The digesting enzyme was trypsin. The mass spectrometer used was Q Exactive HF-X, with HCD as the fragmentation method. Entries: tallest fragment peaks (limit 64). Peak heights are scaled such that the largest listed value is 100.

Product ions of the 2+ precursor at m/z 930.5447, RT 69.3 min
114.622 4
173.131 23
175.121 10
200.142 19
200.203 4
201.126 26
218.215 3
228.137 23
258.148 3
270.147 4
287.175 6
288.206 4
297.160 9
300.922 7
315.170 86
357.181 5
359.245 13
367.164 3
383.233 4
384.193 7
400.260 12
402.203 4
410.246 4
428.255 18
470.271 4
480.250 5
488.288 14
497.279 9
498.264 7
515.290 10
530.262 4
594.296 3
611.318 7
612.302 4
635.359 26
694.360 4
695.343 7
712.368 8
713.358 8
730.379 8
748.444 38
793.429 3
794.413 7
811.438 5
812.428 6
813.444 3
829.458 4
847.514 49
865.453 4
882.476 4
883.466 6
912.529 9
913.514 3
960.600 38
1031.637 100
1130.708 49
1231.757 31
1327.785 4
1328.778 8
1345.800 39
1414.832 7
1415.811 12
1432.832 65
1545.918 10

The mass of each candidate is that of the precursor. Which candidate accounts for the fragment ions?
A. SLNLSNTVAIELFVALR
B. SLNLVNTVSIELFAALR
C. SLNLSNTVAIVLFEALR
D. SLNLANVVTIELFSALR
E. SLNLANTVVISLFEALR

The answer is C.

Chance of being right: 0.99
Peak labels:
  1031.637 y9
  315.170 b3
  1432.832 y13
  1130.708 y10
  847.514 y7
  1345.800 y12
  960.600 y8
  748.444 y6
  1231.757 y11
  201.126 b2
  635.359 y5
  173.131 a2
  228.137 int LN
  200.142 int LN-CO
  428.255 b4
  488.288 y4
  359.245 y3
  400.260 a4
  1415.811 y13-NH3
  1545.918 y14
  515.290 b5
  175.121 y1
  497.279 b5-H2O
  297.160 b3-H2O
  713.358 b7-NH3
  712.368 b7-H2O
  1328.778 y12-NH3
  730.379 b7
  1414.832 y13-H2O
  498.264 b5-NH3
  611.318 b6-H2O
  287.175 a3
  812.428 b8-NH3
  883.466 b9-NH3
  811.438 b8-H2O
  829.458 b8
  612.302 b6-NH3
  410.246 b4-H2O
  402.203 int SNTV
  1327.785 y12-H2O
  288.206 y2
  882.476 b9-H2O